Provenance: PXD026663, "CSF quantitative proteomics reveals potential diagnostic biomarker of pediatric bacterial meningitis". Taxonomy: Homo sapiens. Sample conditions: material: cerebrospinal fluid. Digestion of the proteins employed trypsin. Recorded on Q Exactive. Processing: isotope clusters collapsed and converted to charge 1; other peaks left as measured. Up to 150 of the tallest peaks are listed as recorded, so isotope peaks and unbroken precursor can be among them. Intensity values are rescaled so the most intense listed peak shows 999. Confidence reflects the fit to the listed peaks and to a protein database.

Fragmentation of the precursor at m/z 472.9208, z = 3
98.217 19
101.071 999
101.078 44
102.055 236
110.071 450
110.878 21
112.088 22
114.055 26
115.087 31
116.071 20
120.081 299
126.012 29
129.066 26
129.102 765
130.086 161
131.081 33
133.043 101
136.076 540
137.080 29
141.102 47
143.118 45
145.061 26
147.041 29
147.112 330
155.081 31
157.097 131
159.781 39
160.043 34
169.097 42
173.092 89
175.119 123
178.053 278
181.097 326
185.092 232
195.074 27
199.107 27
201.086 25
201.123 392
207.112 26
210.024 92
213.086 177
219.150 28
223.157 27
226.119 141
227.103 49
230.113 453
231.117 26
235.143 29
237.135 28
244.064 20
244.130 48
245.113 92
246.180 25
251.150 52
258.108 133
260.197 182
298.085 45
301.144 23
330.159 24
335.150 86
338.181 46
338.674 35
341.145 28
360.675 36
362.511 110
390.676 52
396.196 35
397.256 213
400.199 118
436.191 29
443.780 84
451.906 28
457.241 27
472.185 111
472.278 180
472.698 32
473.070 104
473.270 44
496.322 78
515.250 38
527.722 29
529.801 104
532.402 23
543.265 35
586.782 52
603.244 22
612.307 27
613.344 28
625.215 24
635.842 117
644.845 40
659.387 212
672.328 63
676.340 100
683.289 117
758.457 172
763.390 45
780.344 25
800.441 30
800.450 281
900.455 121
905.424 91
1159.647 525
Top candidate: (+57.02)-AETGDKVYVHLK - 75%; or AE(+57.02)TGDKVYVHLK - 10%
From protein: Ceruloplasmin (CP, P00450)
Protein positions: 99-110
Taxon: Homo sapiens
Precursor neutral mass: 1415.741 Da
Fragment annotation under the best match: a1 (101.071), immonium E (102.055), immonium H (110.071), b1 (129.066), y1-18 (129.102), y1-17 (130.086), immonium Y (136.076), immonium Y isotope (137.080), y1 (147.112), HL-28 internal (223.157), a2 (230.113), a2 isotope (231.117), VH internal (237.135), DK internal (244.130), HL internal (251.150), b2 (258.108), y2 (260.197), b6^2+ (330.159), b3-18 (341.145), y3 (397.256), YVH internal (400.199), y7^2+ (443.780), y4 (496.322), y9^2+ (529.801), y11-18^2+ (635.842), y11^2+ (644.845), y5 (659.387), y6 (758.457), y10 (1159.647)